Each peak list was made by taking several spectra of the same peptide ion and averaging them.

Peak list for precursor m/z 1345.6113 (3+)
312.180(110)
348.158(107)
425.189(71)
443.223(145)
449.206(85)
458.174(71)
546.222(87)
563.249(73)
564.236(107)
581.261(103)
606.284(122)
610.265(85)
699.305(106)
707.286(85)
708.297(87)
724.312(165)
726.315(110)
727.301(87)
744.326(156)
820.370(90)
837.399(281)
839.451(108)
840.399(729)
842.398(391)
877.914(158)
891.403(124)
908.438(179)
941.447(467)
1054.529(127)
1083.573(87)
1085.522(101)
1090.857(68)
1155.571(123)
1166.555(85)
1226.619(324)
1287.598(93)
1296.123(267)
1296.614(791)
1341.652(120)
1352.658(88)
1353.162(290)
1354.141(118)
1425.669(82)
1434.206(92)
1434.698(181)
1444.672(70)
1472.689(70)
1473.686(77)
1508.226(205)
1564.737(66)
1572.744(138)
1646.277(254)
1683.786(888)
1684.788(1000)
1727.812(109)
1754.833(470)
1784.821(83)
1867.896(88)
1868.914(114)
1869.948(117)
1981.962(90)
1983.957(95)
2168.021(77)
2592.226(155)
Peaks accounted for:
y_2: 312.180
b_3-H2O: 348.158
int(NYF): 425.189
y_3: 443.223
b_4-H2O: 449.206
int(PNMD): 458.174
b_5-H2O: 563.249
b_5-NH3: 564.236
b_5: 581.261
y_4: 606.284
int(PYYW): 610.265
b_6-H2O: 726.315
b_6-NH3: 727.301
b_6: 744.326
y_6: 840.399
y_14^2+: 842.398
y_15^2+: 877.914
b_7: 891.403
y_7: 941.447
y_8: 1054.529
y_9: 1155.571
y_19^2+: 1166.555
y_10: 1226.619
y_21-H2O^2+: 1287.598
y_21^2+: 1296.614
y_11: 1341.652
y_22^2+: 1353.162
b_11-H2O: 1425.669
y_23^2+: 1434.698
y_12: 1472.689
y_12 isotope: 1473.686
y_24^2+: 1508.226
y_25^2+: 1572.744
y_26^2+: 1646.277
y_14: 1683.786
y_14 isotope: 1684.788
y_27^2+: 1727.812
y_15: 1754.833
y_28^2+: 1784.821
y_16: 1867.896
y_16 isotope: 1868.914
y_16 2nd isotope: 1869.948
y_21: 2592.226
Candidates, best first:
1) YTTTNYFEFYLPYYWN[+0.9840]IAPNMDATITPHYMHR - 99%
PTMs: deamidation on N16
Chemical formula: C191H256N42O52S2
Theoretical neutral mass: 4033.8120 Da
Explained intensity: 79%
Cleavages seen: 22 of 31
From protein: LPS-assembly protein LptD (lptD, P31554)
Residues the ladder does not order: Y1-T4, P12-Y13, Y14-N16, P19-N20, P27-H28, H31-R32

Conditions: Taxonomy: Escherichia coli. Fragmentation technique: HCD.